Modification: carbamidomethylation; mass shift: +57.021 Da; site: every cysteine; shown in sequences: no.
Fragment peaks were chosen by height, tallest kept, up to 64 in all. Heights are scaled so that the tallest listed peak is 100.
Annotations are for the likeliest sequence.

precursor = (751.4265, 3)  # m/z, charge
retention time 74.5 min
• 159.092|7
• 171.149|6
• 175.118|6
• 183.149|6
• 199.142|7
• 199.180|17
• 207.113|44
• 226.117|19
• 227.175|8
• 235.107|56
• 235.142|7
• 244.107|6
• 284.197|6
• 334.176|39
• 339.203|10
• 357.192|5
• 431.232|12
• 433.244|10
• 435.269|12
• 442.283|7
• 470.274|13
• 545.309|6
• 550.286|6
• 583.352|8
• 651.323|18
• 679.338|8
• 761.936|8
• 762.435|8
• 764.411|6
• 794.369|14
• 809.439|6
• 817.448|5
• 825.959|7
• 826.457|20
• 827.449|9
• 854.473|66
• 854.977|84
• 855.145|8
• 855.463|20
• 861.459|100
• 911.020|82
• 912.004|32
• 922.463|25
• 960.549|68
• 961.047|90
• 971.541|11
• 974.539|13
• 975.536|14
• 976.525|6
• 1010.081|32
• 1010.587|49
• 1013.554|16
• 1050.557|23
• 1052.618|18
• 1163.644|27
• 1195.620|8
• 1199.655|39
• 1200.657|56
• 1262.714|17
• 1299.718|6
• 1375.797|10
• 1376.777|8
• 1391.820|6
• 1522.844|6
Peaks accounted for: 159.09 [W immonium], 175.12 [y(1)], 199.18 [a(2)], 227.18 [b(2)], 284.20 [b(3)], 339.20 [PQL internal], 357.19 [LGW internal], 431.23 [y(7)^2], 442.28 [a(4)], 470.27 [b(4)], 583.35 [b(5)], 651.32 [y(5)], 761.94 [y(13)-18^2], 762.44 [y(13)-18^2 isotope], 764.41 [y(6)], 825.96 [y(14)-18^2], 826.46 [y(14)-17^2], 861.46 [y(7)], 974.54 [y(8)], 975.54 [y(16)-18^2], 1052.62 [b(9)], 1199.66 [y(10)], 1200.66 [y(10) isotope], 1522.84 [y(13)-18]
Putative IDs:
- LLGWIQNKVPQLPITNFNR selected as M+1, tentative
- LLGWIQNKVPQ[+0.9840]LPITNFNR, speculative
- LLGWIQN[+0.9840]KVPQLPITNFNR, speculative
- LLGWIQ[+0.9840]NKVPQLPITNFNR, speculative
Protein's organism: Mus musculus | Neutral mass: 2251.258 Da (M+1 peak)

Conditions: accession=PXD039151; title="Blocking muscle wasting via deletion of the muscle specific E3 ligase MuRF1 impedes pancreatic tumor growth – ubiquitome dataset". Taxonomy: Mus musculus. The sample: material: tibialis anterior muscle (pooled); extract: diGly (K-ε-GG) ubiquitin remnant peptide enrichment. Proteins were subjected to digestion with trypsin. Which instrument and fragmentation? Orbitrap Fusion Lumos and HCD.